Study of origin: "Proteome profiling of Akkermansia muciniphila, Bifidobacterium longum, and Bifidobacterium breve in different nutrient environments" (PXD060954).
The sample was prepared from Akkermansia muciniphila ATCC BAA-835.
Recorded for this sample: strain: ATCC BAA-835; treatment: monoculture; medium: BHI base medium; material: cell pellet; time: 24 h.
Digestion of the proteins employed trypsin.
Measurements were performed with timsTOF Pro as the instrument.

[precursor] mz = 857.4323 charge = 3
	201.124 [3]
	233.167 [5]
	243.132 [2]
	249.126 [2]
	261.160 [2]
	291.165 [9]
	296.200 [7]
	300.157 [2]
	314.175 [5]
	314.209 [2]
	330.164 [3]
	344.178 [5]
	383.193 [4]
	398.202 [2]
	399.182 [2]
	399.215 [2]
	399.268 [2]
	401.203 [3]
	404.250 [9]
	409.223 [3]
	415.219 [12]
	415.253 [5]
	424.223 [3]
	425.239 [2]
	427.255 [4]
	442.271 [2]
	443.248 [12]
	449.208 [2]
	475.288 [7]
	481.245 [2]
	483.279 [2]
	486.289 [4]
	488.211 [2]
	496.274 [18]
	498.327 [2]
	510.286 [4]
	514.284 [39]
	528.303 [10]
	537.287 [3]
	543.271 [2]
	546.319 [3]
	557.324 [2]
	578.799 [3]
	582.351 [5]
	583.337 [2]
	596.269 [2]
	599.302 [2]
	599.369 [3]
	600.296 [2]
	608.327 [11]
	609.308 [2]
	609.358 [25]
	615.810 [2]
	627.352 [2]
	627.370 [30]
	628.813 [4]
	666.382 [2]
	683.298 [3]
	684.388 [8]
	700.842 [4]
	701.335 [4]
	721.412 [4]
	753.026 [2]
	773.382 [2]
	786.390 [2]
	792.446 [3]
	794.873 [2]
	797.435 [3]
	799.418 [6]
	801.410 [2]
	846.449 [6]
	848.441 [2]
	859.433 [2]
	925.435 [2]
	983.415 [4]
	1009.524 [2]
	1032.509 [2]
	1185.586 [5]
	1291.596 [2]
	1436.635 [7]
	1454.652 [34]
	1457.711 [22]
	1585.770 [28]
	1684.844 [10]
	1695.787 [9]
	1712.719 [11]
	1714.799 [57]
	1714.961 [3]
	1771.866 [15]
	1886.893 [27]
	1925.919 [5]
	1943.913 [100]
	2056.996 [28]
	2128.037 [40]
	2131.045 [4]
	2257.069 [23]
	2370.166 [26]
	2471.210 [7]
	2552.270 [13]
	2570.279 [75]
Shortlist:
#1 VTIEALGDSVQGGSTFSEALAQHPR, probability 99%
Molecular formula: C110H176N32O39 | Precursor mass error: -0.8 ppm | Intensity explained: 68% | Backbone bonds with an ion: 17 of 24 | Stretches of unproven order: G13-S14, T15-E18, Q22-R25
Fragment ions: 537.287 [y4]; 608.327 [y5]; 721.412 [y6]; 792.446 [y7]; 628.813 [y11^2]; 700.842 [y13^2]; 1457.711 [y14]; 1585.770 [y15]; 1684.844 [y16]; 1771.866 [y17]; 1886.893 [y18]; 1943.913 [y19]; 2056.996 [y20]; 2128.037 [y21]; 2257.069 [y22]; 753.026 [y22^3]; 2370.166 [y23]; 1185.586 [y23^2]; 2471.210 [y24]; 201.124 [b2]; 314.209 [b3]; 443.248 [b4]; 514.284 [b5]; 627.370 [b6]; 684.388 [b7]; 799.418 [b8]; 1925.919 [y19-H2O]; 296.200 [b3-H2O]; 425.239 [b4-H2O]; 496.274 [b5-H2O]; 609.358 [b6-H2O]; 666.382 [b7-H2O]; 415.253 [a4]; 486.289 [a5]; 2570.279 [parent]; 243.132 [internal IE]; 344.178 [internal TIE]; 401.203 [internal SEAL]; 415.219 [internal TIEA]; 427.255 [internal IEAL]
Probably mixed in: FLYGDSGENWAALSGK [z=2] - 261.160 [b2]; 291.165 [y3]; 404.250 [y4]; 424.223 [b3]; 475.288 [y5]; 481.245 [b4]; 546.319 [y6]; 596.269 [b5]; 683.298 [b6]; 846.449 [y8]; 983.415 [b9]; 1032.509 [y10]; 1291.596 [y13]; 1454.652 [y14]